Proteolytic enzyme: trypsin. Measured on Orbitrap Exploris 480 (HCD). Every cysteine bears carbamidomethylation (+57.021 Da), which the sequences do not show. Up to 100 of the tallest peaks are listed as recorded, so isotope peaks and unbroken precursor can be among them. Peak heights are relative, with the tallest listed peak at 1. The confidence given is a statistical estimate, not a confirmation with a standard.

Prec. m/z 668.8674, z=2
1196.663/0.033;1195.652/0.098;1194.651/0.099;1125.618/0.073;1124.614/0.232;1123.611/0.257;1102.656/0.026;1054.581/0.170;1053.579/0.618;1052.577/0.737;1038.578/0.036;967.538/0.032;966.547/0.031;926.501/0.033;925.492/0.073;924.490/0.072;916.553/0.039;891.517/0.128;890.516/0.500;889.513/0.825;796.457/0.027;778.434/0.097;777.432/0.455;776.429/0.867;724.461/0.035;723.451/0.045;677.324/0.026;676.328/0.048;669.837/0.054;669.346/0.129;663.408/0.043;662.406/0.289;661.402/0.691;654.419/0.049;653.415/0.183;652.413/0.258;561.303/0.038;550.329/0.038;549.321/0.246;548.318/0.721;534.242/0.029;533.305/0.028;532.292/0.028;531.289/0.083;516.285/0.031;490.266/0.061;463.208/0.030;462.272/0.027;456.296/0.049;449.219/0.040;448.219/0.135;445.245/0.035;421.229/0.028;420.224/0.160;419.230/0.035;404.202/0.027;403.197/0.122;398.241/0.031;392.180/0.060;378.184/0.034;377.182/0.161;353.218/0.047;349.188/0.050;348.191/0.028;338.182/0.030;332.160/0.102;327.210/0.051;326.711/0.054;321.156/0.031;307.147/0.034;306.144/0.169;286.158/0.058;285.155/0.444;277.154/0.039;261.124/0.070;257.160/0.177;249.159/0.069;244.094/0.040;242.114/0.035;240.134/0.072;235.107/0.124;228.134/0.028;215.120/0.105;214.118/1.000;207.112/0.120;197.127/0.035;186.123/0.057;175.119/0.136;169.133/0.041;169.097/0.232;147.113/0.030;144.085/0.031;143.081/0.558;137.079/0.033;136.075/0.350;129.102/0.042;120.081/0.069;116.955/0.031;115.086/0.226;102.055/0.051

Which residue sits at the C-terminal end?
R = arginine.

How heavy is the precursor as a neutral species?
Subtract 1.00728 from the m/z and multiply the result by 2: 1335.720 Da.

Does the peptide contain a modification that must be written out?
Modifications to report: none.

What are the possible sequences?
AAAAYLDIPLYR
Match probability: 0.99

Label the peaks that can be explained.
* 115.086 = a2
* 136.075 = imm Y
* 137.079 = imm Y isotope
* 143.081 = b2
* 144.085 = b2 isotope
* 175.119 = y1
* 186.123 = a3
* 207.112 = int AY-CO
* 214.118 = b3
* 215.120 = b3 isotope
* 235.107 = int AY
* 249.159 = int YL-CO
* 257.160 = a4
* 277.154 = int YL
* 285.155 = b4
* 286.158 = b4 isotope
* 306.144 = int AAY
* 307.147 = int AAY isotope
* 321.156 = y2-NH3
* 338.182 = y2
* 348.191 = int AYL
* 377.182 = int AAAY
* 378.184 = int AAAY isotope
* 392.180 = int YLD
* 419.230 = int AAYL
* 420.224 = a5
* 421.229 = a5 isotope
* 448.219 = b5
* 449.219 = b5 isotope
* 531.289 = y4-NH3
* 532.292 = y4-NH3 isotope
* 533.305 = a6
* 548.318 = y4
* 549.321 = y4 isotope
* 550.329 = y4 2nd isotope
* 561.303 = b6
* 661.402 = y5
* 662.406 = y5 isotope
* 663.408 = y5 2nd isotope
* 676.328 = b7
* 776.429 = y6
* 777.432 = y6 isotope
* 778.434 = y6 2nd isotope
* 889.513 = y7
* 890.516 = y7 isotope
* 891.517 = y7 2nd isotope
* 1052.577 = y8
* 1053.579 = y8 isotope
* 1054.581 = y8 2nd isotope
* 1123.611 = y9
* 1124.614 = y9 isotope
* 1125.618 = y9 2nd isotope
* 1194.651 = y10
* 1195.652 = y10 isotope
* 1196.663 = y10 2nd isotope
Probable co-eluting peptide: FIGHGIGLEINEAPVLAPR, charge 3, m/z 668.38; its peaks: y4 456.296, y6 652.413, y7 723.451, b9 924.490